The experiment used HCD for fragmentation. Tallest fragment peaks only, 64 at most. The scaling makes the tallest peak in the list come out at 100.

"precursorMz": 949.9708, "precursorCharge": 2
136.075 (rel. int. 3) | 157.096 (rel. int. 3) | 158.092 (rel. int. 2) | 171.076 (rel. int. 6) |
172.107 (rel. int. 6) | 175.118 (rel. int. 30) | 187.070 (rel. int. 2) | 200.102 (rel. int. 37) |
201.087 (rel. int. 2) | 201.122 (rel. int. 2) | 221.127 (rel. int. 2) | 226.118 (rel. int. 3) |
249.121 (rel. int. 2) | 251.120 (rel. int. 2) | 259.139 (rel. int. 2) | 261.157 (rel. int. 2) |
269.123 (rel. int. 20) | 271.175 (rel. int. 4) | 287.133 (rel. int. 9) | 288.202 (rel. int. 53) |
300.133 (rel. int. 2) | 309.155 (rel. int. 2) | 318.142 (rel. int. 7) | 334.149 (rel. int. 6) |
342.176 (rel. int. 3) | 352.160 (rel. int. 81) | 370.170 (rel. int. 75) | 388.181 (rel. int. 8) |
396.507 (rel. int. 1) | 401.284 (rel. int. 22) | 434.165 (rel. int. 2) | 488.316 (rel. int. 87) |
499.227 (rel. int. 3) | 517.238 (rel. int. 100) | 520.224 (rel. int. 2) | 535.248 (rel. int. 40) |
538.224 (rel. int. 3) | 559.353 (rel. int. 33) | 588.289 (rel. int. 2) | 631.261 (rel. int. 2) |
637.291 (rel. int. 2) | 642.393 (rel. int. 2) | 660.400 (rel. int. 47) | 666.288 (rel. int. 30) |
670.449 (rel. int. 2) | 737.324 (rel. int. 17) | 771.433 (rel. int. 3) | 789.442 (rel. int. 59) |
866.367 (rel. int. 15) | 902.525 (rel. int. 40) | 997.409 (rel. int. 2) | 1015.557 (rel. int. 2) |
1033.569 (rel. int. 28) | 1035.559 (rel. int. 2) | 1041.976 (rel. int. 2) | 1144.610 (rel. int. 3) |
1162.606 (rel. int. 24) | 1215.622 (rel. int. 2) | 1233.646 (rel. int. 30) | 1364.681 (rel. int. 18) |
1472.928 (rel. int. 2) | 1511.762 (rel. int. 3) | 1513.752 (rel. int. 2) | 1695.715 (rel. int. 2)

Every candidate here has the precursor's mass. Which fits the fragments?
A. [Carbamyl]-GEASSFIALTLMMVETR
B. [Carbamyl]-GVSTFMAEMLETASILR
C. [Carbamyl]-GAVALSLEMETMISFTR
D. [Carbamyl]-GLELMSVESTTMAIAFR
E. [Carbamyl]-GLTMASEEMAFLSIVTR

The answer is B. b and y ions that find a matching peak: 1 for A, 21 for B, 2 for C, 1 for D and 3 for E.

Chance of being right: 0.99
Matched peaks: y1-NH3+ at 158.092; a2+ at 172.107; y1+ at 175.118; b2+ at 200.102; AE internal at 201.087; SI internal at 201.122; TF-CO internal at 221.127; TF internal at 249.121; a3+ at 259.139; b3-H2O+ at 269.123; y2-NH3+ at 271.175; b3+ at 287.133; y2+ at 288.202; b4-H2O+ at 370.170; b4+ at 388.181; y3+ at 401.284; y4+ at 488.316; b5-H2O+ at 517.238; b5+ at 535.248; y5+ at 559.353; y6-H2O+ at 642.393; y6+ at 660.400; b6+ at 666.288; b7+ at 737.324; y7-H2O+ at 771.433; y7+ at 789.442; b8+ at 866.367; y8+ at 902.525; b9+ at 997.409; y9-H2O+ at 1015.557; y9+ at 1033.569; y10+ at 1162.606; y11+ at 1233.646; y12+ at 1364.681; y13+ at 1511.762